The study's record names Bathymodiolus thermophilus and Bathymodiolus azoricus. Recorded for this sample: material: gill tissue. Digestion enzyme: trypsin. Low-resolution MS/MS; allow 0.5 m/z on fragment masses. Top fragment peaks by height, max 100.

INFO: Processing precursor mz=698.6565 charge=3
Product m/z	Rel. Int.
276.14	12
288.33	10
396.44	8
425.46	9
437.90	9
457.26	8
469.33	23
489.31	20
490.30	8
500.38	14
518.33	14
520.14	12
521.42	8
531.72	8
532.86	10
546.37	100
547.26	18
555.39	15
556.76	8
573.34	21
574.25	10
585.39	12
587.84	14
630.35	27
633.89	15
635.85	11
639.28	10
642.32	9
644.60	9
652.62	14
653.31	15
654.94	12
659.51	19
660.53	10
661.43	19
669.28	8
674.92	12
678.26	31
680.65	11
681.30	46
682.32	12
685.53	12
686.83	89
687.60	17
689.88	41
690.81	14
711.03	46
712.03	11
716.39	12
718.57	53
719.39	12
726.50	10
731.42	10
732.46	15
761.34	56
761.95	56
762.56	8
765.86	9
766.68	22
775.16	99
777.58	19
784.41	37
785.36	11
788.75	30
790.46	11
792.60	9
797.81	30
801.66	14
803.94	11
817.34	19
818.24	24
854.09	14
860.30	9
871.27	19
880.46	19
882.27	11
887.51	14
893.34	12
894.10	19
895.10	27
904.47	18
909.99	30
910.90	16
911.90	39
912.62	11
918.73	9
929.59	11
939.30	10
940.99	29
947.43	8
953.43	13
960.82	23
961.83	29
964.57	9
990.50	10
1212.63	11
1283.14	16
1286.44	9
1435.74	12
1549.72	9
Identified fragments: 276.14 = y2; 489.31 = y4; 546.37 = y5; 659.51 = y6; 790.46 = y7; 711.03 = y12(2+); 761.34 = y13(2+); 904.47 = y16(2+); 573.34 = b6; 531.72 = b10(2+); 1435.74 = b13; 718.57 = b13(2+); 775.16 = b14(2+); 909.99 = b17(2+); 960.82 = b18(2+); 490.30 = y4 13C; 547.26 = y5 13C; 574.25 = b6 13C; 660.53 = y6 13C
Interpretation: GNDDGNTPQYEIMIGNVTR
How sure: almost certain
Modified residues: none
Monoisotopic mass: 2092.9484 Da
Intensity explained: 30%
Bond coverage: 10 of 18
Observed mass: 2092.948 Da
Order not fixed by the main ion series: G1-D3, D4-N6, P8-Y10, E11-I12, N16-V17